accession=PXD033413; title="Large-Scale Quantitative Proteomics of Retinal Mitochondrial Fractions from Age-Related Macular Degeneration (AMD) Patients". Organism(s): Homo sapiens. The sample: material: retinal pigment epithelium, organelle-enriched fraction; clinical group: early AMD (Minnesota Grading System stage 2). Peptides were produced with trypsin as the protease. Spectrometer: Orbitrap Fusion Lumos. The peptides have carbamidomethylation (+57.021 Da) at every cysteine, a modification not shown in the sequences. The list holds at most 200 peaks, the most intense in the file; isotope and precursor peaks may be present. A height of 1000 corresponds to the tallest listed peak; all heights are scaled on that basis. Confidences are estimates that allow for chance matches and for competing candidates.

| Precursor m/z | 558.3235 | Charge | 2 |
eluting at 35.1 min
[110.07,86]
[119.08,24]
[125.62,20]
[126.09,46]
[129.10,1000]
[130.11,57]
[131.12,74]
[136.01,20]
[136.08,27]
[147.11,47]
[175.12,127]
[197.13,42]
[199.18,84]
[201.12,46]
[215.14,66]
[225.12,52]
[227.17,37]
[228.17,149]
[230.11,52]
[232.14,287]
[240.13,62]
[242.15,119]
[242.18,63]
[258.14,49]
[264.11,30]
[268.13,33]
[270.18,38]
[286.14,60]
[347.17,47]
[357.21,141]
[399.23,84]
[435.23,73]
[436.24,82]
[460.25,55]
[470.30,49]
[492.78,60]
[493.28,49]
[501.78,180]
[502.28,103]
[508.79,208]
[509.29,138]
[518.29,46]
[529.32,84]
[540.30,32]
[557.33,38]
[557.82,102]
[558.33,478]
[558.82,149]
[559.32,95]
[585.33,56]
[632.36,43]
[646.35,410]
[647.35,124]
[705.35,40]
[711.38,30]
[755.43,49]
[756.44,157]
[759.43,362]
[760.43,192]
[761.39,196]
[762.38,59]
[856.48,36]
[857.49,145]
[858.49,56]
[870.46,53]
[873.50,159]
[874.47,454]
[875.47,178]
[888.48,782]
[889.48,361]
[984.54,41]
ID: VKELSVIDGR [99%]
Chemical formula: C48H86N14O16 | Monoisotopic mass: 1114.6346 Da | Intensity explained: 38% | Bonds covered: 8 of 9 | Precursor neutral mass: 1114.632 Da | Stretches of unproven order: S5-V6
Fragment ions: y1 = 175.12, internal-LS = 201.12, b2 = 228.17, y2 = 232.14, internal-KE-H2O = 240.13, internal-KE = 258.14, internal-IDG = 286.14, y3 = 347.17, b3 = 357.21, y4 = 460.25, b4 = 470.30, y9++ = 508.79, y9++ 13C = 509.29, b5-NH3 = 540.30, y6 = 646.35, y6 13C = 647.35, y7 = 759.43, y8 = 888.48, y8 13C = 889.48